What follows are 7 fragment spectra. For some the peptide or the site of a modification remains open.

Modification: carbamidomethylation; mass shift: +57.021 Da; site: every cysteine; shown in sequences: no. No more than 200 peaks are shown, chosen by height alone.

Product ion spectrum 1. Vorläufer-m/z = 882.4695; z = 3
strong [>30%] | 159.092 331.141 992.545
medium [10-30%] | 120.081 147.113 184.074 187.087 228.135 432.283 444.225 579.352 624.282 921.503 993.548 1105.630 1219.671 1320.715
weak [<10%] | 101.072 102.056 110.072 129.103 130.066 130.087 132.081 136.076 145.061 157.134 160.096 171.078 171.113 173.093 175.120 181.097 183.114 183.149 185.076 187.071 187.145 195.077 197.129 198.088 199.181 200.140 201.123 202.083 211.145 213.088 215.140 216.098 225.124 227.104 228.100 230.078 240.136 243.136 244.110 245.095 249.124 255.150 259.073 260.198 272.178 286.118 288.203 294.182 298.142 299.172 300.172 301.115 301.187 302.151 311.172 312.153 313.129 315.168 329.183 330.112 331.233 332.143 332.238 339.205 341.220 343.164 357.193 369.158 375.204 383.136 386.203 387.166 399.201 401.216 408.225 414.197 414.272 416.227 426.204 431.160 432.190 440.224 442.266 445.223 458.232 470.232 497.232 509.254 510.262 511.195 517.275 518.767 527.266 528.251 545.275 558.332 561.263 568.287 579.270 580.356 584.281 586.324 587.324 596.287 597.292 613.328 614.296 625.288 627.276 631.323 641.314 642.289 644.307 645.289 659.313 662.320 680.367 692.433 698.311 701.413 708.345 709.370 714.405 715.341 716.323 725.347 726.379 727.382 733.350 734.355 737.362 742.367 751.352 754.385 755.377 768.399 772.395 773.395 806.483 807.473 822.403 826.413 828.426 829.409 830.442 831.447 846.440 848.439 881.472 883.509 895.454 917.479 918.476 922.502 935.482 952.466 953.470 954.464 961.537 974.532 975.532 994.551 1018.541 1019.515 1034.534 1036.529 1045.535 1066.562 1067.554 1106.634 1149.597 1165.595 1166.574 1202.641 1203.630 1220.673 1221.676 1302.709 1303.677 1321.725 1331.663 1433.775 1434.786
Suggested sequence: unknown

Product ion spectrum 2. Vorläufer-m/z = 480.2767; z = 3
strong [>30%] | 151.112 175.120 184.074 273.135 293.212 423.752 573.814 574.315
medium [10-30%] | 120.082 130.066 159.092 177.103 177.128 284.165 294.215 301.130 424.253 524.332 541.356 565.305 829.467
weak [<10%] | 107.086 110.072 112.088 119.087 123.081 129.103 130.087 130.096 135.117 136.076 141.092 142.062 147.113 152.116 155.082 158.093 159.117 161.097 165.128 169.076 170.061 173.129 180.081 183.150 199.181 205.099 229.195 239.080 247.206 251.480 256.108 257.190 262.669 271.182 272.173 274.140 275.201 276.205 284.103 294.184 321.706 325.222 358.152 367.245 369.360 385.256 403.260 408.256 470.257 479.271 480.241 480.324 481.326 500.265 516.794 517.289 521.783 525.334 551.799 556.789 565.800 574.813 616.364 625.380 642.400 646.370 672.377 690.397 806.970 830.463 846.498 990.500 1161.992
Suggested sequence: unassigned

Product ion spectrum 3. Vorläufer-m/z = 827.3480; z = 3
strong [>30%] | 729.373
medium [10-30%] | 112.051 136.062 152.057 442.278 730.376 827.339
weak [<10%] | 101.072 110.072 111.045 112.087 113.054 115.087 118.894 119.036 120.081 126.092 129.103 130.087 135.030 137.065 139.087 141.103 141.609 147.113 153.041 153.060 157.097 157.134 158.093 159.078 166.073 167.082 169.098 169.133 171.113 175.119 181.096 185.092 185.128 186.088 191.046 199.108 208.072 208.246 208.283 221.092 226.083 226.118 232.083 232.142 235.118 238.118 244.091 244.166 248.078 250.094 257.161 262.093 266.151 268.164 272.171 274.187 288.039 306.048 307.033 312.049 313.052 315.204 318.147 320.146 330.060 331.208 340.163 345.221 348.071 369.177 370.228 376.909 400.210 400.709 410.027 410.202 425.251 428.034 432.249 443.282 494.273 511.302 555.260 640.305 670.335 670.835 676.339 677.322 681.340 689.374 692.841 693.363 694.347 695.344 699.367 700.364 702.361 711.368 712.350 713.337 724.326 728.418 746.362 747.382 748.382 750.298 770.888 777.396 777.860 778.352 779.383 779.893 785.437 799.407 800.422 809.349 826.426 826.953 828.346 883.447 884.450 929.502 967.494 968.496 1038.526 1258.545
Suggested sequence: unknown

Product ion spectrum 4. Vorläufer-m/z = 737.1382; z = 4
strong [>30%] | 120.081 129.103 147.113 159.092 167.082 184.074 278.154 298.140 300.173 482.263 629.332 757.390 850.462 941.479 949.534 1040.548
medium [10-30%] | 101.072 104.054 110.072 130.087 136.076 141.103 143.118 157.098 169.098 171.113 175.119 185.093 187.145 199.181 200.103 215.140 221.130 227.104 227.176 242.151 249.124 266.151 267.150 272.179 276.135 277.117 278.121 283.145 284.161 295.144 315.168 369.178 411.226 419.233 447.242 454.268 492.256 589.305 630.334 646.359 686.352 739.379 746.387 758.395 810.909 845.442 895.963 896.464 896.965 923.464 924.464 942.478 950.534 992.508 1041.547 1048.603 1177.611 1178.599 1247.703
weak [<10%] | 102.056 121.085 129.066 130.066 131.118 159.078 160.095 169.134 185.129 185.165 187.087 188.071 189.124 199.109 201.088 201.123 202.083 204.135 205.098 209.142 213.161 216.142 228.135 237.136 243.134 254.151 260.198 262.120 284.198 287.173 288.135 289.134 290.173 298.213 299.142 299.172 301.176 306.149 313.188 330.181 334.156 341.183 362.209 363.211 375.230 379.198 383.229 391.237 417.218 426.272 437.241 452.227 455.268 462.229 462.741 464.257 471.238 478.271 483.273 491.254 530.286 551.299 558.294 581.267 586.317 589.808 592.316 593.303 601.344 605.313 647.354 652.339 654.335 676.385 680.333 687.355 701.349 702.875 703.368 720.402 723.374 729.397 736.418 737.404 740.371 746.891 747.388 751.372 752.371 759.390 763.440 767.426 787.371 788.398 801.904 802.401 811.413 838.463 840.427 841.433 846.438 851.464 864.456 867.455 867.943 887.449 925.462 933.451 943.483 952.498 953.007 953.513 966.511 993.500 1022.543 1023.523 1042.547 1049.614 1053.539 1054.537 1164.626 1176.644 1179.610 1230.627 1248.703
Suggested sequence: unassigned

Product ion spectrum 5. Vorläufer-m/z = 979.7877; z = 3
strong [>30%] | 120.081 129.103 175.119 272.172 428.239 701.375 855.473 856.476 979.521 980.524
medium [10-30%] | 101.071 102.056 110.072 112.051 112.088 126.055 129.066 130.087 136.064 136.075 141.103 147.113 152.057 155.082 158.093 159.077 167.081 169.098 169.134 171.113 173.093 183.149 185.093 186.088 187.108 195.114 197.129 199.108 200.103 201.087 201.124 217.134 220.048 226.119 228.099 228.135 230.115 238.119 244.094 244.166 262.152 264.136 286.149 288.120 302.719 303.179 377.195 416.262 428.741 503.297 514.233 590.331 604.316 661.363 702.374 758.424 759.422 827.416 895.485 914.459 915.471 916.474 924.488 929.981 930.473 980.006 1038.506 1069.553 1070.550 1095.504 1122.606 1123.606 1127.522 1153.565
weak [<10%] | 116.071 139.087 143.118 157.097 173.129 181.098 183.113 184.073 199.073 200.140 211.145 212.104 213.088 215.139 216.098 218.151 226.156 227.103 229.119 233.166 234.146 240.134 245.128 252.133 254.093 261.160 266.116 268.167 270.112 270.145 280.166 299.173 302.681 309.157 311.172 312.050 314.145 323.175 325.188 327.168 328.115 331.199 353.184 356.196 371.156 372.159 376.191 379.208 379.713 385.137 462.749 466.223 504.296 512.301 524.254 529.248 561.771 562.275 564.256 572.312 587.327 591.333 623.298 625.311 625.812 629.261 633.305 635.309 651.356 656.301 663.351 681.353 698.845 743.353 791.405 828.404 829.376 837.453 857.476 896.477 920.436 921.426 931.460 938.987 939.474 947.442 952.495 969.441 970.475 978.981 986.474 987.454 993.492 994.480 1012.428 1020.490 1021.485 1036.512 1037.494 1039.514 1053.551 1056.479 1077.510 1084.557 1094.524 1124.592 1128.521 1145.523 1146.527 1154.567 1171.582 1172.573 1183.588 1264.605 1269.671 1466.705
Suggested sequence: none found

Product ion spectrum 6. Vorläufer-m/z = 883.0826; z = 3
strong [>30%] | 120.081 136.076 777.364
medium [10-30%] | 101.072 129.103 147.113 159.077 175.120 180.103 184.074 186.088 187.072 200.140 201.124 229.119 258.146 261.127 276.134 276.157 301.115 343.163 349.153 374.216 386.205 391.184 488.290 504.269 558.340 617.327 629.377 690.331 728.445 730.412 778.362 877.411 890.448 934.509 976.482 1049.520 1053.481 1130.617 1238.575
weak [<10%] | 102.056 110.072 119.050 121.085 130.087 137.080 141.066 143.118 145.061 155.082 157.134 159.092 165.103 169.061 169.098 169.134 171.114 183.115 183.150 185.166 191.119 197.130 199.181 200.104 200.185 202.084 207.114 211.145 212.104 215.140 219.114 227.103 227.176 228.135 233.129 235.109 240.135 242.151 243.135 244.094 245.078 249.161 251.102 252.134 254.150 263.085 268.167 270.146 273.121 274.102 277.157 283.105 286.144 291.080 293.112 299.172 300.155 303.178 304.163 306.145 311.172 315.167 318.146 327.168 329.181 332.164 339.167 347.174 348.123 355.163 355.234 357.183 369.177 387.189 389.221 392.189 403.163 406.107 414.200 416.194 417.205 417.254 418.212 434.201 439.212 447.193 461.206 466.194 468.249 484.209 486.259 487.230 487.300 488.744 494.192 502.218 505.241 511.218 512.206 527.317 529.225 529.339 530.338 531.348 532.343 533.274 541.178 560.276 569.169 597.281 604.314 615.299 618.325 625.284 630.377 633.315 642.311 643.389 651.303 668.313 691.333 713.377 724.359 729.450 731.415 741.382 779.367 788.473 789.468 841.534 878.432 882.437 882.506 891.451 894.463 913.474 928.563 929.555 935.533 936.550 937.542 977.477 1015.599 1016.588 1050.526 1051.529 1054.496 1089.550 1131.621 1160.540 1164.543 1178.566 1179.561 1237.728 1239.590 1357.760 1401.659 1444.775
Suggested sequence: unassigned

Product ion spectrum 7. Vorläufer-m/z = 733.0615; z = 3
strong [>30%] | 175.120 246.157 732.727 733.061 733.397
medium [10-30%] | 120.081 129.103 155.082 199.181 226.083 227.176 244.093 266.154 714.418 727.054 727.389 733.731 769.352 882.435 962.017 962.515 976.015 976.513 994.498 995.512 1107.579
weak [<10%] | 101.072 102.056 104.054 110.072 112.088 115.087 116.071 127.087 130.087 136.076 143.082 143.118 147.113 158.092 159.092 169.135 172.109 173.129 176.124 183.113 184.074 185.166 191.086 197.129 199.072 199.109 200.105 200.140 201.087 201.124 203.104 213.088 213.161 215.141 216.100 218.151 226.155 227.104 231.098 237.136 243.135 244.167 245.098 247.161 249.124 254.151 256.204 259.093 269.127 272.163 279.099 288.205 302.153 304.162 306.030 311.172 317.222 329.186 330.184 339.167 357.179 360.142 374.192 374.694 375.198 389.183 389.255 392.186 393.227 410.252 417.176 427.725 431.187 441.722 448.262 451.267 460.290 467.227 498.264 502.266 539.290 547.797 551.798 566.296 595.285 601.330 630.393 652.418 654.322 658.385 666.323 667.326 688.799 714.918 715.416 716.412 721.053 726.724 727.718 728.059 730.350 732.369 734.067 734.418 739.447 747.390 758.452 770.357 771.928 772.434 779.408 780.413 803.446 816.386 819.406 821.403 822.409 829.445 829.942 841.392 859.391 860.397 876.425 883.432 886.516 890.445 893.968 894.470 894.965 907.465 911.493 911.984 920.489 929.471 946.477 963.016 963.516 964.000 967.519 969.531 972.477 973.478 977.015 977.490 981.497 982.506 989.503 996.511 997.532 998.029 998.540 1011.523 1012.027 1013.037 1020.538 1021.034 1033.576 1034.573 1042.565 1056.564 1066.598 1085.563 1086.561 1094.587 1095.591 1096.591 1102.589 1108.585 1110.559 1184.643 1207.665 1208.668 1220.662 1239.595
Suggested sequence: no confident match

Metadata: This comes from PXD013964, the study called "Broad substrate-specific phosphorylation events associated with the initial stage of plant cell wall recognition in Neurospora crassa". Species sampled: Neurospora crassa. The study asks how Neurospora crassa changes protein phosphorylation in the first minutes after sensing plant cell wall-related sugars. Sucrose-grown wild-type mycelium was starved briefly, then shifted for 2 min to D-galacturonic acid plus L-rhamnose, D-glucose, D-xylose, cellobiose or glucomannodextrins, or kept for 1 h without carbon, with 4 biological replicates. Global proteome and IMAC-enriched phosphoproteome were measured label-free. Enzymatic digestion was performed using trypsin. The measurements were made on Q Exactive.